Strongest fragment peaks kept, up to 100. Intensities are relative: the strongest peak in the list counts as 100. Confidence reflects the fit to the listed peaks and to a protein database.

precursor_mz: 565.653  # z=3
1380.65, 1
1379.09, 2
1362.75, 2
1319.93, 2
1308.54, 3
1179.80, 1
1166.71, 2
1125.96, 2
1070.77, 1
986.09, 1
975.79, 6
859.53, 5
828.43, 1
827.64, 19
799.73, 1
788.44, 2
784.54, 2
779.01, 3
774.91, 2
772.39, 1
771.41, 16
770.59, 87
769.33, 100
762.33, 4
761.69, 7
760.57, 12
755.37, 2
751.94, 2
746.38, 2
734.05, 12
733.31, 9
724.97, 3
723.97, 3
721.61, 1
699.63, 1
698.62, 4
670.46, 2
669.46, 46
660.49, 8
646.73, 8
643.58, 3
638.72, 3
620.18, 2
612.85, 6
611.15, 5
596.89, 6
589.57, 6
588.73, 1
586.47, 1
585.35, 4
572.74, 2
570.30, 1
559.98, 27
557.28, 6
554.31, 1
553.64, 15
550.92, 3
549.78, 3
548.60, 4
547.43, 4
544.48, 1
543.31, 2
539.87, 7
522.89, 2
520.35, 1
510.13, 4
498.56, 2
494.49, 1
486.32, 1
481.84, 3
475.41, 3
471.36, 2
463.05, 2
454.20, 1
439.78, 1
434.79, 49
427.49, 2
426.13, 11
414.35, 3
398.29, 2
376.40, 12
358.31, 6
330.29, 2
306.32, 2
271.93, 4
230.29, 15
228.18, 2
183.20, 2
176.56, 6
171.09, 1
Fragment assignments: {"y1+": 376.40, "y2+": 475.41, "y3+": 589.57, "y5++": 434.79, "y8++": 612.85, "y9++": 669.46, "b1+": 358.31, "b4+": 698.62, "b5+": 827.64, "b5++": 414.35, "b8++": 611.15, "y5-H2O++": 426.13, "b3-NH3+ or b7++": 553.64, "precursor-H2O+++": 559.98, "b4+ isotope": 699.63}
Peptide candidates:
1. (tmt)-QLVQEQENVK(tmt) plus a sodium ion in place of a proton (+21.982 Da), site not determined | high
Protein: Desmoplakin (Dsp, E9Q557)
Residues: 1679-1688
Taxon: Mus musculus
Precursor neutral mass: 1693.937 Da

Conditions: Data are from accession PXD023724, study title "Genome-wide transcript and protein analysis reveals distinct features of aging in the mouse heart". The biological material was derived from Mus musculus. Whole hearts lysed in SDS buffer, reduced/alkylated, methanol/chloroform precipitated, Lys-C/trypsin digested, TMT 10-plex labelled, basic reversed-phase fractionated into 24 fractions, LC-MS/MS on Orbitrap Fusion. Experimental condition: strain: Diversity Outbred; material: heart; mixed in run: 10 mice of ages 6, 12 and 18 months, both sexes. The digest was prepared with trypsin. For these measurements the instrument was Orbitrap Fusion and fragmentation was done by CID. Fragment m/z values are accurate only to about 0.5.